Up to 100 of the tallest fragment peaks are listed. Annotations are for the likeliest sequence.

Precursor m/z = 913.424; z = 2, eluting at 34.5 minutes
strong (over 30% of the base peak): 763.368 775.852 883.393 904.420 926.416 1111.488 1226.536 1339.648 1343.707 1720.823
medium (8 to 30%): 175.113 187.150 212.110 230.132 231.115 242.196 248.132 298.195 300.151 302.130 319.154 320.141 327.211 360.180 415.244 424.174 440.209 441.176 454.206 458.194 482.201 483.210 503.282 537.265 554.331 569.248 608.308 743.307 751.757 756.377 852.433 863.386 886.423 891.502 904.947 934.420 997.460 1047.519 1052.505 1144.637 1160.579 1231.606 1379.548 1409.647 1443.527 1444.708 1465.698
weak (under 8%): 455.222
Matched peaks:
- 175.113: y1 +R
- 503.282: y5
- 763.368: y7 +ME
- 926.416: y8 +Y
- 997.460: y9 +A
- 1111.488: y10 +N
- 1226.536: y11 +D
- 1339.648: y12 +I
- 775.852: y14++ +PN
- 455.222: y8-NH3++
- 883.393: b8-NH3
- 248.132: a2
- 904.420: p-H2O++
- 300.151: int(ELG)
- 440.209: int(PNID)
Rank 1: QFPNIDNAYMELGTGR (secure)
Formula: C79H120N22O26S
Bond coverage: 9 of 15
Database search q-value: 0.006

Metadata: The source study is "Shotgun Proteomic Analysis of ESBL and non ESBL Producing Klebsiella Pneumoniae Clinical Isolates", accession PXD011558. Species: Klebsiella pneumoniae subsp. pneumoniae KP5-1. Enzymatic digestion was performed using trypsin. Instrument used: TripleTOF 5600.